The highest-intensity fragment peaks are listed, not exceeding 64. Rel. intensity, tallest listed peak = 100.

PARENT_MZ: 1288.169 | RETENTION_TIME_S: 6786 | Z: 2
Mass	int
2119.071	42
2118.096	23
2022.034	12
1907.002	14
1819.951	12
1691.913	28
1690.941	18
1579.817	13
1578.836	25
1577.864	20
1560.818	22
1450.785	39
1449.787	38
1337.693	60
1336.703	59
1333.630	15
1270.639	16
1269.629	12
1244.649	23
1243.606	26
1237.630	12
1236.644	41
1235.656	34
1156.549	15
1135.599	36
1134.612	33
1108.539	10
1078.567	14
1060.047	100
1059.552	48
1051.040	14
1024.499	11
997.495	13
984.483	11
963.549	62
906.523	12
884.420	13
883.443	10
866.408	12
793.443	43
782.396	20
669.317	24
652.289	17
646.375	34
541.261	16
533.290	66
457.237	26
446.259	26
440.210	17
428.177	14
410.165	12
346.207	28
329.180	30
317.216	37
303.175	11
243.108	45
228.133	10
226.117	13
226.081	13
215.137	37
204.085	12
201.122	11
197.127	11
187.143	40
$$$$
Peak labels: 317.216 -> y3, 446.259 -> y4, 533.290 -> y5, 646.375 -> y6, 793.443 -> y7, 906.523 -> y8, 963.549 -> y9, 1078.567 -> y10, 1135.599 -> y11, 1236.644 -> y12, 1337.693 -> y13, 1450.785 -> y14, 1578.836 -> y15, 1691.913 -> y16, 1819.951 -> y17, 1907.002 -> y18, 2022.034 -> y19, 2119.071 -> y20, 1060.047 -> y20²⁺, 1237.630 -> y23²⁺, 215.137 -> b2, 329.180 -> b3, 457.237 -> b4, 669.317 -> b6, 884.420 -> b8, 997.495 -> b9, 1560.818 -> y15-H2O, 1051.040 -> y20-H2O²⁺, 197.127 -> b2-H2O, 440.210 -> b4-NH3, 652.289 -> b6-NH3, 866.408 -> b8-H2O, 187.143 -> a2, 201.122 -> LS internal, 226.117 -> QP internal, 228.133 -> LN internal, 243.108 -> NQ internal, 428.177 -> QPDS internal, 541.261 -> PDSQL internal
Call: TLNQPDSQLQLTTGN[Deamidated]GLFLSEGLK 0.95
PTMs: deamidation on N15
Backbone bonds with an ion: 21 of 23
Source protein: Alpha-1-antitrypsin (SERPINA1, P01009)
Protein's organism: Homo sapiens
Measured neutral mass: 2574.323 Da

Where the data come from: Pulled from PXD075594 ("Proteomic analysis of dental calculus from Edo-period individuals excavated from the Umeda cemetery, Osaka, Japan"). The sample analysed here came from Homo sapiens. The sample: material: dental calculus (archaeological). Protein digestion was performed with trypsin. The mass spectrometer used was Q Exactive Plus, with HCD as the fragmentation method.